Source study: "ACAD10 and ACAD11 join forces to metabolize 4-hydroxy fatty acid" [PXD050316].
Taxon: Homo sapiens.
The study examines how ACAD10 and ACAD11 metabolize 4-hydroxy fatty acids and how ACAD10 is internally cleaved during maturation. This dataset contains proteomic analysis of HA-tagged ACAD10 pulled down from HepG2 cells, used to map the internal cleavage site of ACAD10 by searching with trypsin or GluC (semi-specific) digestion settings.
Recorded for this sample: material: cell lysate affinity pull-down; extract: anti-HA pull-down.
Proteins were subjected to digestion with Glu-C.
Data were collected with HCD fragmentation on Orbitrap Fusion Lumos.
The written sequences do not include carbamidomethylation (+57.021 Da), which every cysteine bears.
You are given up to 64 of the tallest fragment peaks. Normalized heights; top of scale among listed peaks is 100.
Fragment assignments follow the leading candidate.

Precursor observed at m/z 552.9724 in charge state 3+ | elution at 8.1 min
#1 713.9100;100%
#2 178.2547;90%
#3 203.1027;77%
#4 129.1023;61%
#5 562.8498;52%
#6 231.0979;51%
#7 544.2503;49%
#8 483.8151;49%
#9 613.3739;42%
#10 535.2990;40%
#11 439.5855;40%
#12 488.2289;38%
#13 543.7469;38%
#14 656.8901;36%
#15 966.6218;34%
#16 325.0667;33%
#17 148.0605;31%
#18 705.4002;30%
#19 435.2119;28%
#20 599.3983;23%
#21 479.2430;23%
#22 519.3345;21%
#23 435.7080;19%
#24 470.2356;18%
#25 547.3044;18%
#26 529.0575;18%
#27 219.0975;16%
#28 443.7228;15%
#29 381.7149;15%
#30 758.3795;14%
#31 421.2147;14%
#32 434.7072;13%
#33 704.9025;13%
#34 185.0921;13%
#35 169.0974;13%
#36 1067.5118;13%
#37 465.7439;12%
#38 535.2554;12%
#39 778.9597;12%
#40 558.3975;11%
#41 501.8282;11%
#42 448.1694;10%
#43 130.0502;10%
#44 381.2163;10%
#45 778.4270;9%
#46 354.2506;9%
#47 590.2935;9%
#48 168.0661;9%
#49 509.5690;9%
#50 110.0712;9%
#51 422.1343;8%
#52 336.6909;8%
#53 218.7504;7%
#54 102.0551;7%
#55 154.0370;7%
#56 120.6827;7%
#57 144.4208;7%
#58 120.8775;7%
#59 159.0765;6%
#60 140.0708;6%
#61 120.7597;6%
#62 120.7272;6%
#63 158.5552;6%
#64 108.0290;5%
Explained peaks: y5 at 599.3983, y9 at 966.6218, y9^2+ at 483.8151, y10^2+ +A at 519.3345, y11^2+ +S at 562.8498, y12^2+ +T at 613.3739, y13^2+ +S at 656.8901, y14^2+ +N at 713.9100, y15^2+ +E at 778.4270, b2 +TE at 231.0979, y1-H2O at 129.1023, y14-H2O^2+ at 704.9025, y14-NH3^2+ at 705.4002, a2 at 203.1027, internal-KPK at 354.2506, immonium E at 102.0551
Peptide: TENSTSAPAAKPKRAK
Match confidence: 99%
Modified residues: none | Formula: C69H121N23O24 | Monoisotopic mass: 1655.8955 Da | Error: -0.1 ppm | Matched intensity: 43% | Cleavage: one end was not made by the enzyme | Order not fixed by the main ion series: P8-K11, P12-K16